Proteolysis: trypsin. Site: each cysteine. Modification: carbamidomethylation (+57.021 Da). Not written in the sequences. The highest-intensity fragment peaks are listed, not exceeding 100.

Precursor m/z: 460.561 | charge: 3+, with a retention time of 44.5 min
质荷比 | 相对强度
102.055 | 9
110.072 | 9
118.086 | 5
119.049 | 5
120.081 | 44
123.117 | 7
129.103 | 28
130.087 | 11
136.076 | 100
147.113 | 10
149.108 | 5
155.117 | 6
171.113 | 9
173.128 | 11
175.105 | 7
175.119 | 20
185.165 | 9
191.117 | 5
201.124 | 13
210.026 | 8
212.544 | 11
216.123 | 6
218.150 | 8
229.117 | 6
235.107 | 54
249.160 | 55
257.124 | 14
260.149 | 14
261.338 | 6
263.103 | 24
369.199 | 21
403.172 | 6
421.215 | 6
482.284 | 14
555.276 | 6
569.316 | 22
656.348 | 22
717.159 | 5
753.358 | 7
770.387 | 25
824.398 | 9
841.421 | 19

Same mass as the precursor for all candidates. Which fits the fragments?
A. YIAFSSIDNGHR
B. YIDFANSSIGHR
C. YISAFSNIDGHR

It's B: YIDFANSSIGHR. Compare the matched b and y ions: 2 for A, 8 for B and 2 for C.

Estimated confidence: 99%
Fragment annotation: 175.119 (y1) | 369.199 (y3) | 482.284 (y4) | 569.316 (y5) | 656.348 (y6) | 770.387 (y7) | 841.421 (y8) | 421.215 (y8^2+) | 753.358 (y7-17) | 824.398 (y8-17) | 249.160 (a2) | 171.113 (int IG) | 173.128 (int SI-28) | 201.124 (int SI) | 229.117 (int ID) | 235.107 (int DF-28) | 263.103 (int DF) | 110.072 (imm(H)) | 120.081 (imm(F)) | 136.076 (imm(Y))